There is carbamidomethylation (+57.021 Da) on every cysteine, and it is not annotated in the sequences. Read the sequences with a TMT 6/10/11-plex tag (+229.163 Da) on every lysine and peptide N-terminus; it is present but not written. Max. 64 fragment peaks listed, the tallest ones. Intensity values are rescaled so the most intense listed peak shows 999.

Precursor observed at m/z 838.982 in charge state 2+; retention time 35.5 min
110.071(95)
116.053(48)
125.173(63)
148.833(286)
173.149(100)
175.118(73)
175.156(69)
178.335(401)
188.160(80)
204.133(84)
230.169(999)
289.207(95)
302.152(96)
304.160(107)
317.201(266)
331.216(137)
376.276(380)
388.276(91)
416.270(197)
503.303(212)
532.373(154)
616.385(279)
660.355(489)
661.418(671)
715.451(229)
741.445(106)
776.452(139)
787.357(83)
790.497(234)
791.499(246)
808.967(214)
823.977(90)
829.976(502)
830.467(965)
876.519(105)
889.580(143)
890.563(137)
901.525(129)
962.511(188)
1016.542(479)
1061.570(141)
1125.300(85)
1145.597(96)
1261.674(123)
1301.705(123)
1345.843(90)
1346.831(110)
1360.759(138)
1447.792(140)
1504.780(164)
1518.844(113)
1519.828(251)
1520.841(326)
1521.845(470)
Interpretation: SVSLVGEDERK
Conf.: 0.99
Mods: only the fixed ones
Share of listed intensity explained: 56%
Bond coverage: 9 of 10
Source protein: Probable ATP-dependent RNA helicase DDX27 (DDX27, Q96GQ7)
Residues: 532-542
Species: Homo sapiens
Measured neutral mass: 1675.949 Da
Ion assignments: 230.17 is cleaved tag, 830.47 is precursor-NH3(2+), 661.42 is y3, 829.98 is precursor-H2O(2+), 1016.54 is b8, 376.28 is y1, 616.39 is b4, 317.20 is b1, 715.45 is b5, 503.30 is b3, 416.27 is b2, 962.51 is y6, 532.37 is y2, 1061.57 is y7, 776.45 is y4, 1360.76 is y10, 901.53 is b7, 1301.71 is b10, 1261.67 is y9, 1145.60 is b9, 289.21 is a1, 388.28 is a2

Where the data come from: Sample origin: Homo sapiens. Sample details: material: cultured cells. Protease: trypsin. Acquisition: HCD on Orbitrap Fusion Lumos.